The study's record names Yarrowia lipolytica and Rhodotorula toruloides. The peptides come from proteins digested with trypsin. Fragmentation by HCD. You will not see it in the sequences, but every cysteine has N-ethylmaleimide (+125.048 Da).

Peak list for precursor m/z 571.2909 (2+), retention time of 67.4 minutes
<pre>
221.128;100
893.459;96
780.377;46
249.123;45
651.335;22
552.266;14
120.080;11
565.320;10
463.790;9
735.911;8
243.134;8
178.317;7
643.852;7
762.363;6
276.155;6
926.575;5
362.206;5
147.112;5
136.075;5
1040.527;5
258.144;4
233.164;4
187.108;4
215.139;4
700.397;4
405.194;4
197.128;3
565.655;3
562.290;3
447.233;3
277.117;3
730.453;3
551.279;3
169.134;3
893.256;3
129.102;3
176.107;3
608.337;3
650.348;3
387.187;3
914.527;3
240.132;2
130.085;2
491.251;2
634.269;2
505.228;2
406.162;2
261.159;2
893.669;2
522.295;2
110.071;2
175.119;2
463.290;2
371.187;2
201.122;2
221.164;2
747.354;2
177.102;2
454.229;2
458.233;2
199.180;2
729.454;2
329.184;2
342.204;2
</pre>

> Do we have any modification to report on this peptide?
No.

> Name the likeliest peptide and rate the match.
TFIEVFEEK, 99%

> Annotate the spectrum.
F immonium at 120.080; y1-H2O at 129.102; y1-NH3 at 130.085; y1 at 147.112; int(IE-CO) at 215.139; a2 at 221.128; int(FI-CO) at 233.164; int(IE) at 243.134; b2 at 249.123; y2-H2O at 258.144; int(FI) at 261.159; y2 at 276.155; int(FE) at 277.117; int(IEV) at 342.204; b3 at 362.206; y3-H2O at 387.187; y3 at 405.194; int(FEE) at 406.162; y7++ at 447.233; b4 at 491.251; int(EVFE) at 505.228; y4 at 552.266; parent-H2O++ at 562.290; y5 at 651.335; y6-H2O at 762.363; y6 at 780.377; y7 at 893.459; y8 at 1040.527

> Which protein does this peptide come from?
GMP synthase [glutamine-hydrolyzing] (AAT19DRAFT_15756, A0A2T0A4T3, Rhodotorula toruloides), residues 338 to 346 (shared; other genes: 3).

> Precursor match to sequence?
The computed m/z is 571.2924; the error is therefore -2.7 ppm.

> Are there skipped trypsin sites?
No site was missed.